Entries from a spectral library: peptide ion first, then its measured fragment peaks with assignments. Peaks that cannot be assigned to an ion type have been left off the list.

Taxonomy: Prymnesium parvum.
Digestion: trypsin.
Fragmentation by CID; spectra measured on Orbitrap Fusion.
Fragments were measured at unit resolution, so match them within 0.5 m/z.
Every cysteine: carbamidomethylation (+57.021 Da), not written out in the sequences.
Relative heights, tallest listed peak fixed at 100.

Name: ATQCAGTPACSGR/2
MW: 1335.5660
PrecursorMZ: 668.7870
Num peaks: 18
283.17 11 b3-H2O
319.24 15 y3
461.18 15 b4
514.21 11 b5-H2O
532.20 34 b5
582.71 13 y11 2+
589.17 12 b6
647.32 100 y6
648.35 28 y6 M+1
659.96 97 prec-H2O 2+
672.28 9 b7-H2O
690.27 54 b7
748.44 22 y7
749.37 9 y7 M+1
805.42 49 y8
806.30 18 y8 M+1
876.39 38 y9
1036.42 32 y10
Conf.: 99%

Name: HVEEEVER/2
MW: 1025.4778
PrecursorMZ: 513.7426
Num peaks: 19
158.10 4 y1-NH3
175.21 16 y1
209.20 37 a2
237.15 56 b2
348.21 9 b3-H2O
403.24 7 y3
495.33 4 b4
504.74 19 prec-H2O 2+
532.30 6 y4
624.33 5 b5
661.25 14 y5
662.42 3 y5 M+1
772.36 8 y6-H2O
790.41 100 y6
791.35 53 y6 M+1
852.47 10 b7
853.33 4 b7 M+1
889.52 27 y7
890.56 12 y7 M+1
Conf.: 99%

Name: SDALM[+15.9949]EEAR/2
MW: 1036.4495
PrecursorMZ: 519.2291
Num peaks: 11
175.08 26 y1 or a2
203.13 25 b2
246.19 34 y2
274.14 60 b3
375.21 22 y3
387.17 37 b4
418.69 61 y7 2+
504.13 100 y4
505.25 40 y4 M+1
534.24 13 b5
651.25 53 y5
Conf.: 99%

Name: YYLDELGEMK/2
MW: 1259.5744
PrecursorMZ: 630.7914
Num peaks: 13
278.27 6 y2
299.14 100 a2
327.19 71 b2
440.11 15 b3
464.15 30 y4
555.27 8 b4
577.33 5 y5
706.35 7 y6
769.33 6 a6
797.39 7 b6
821.36 28 y7
934.51 62 y8
983.53 6 b8
Conf.: 99%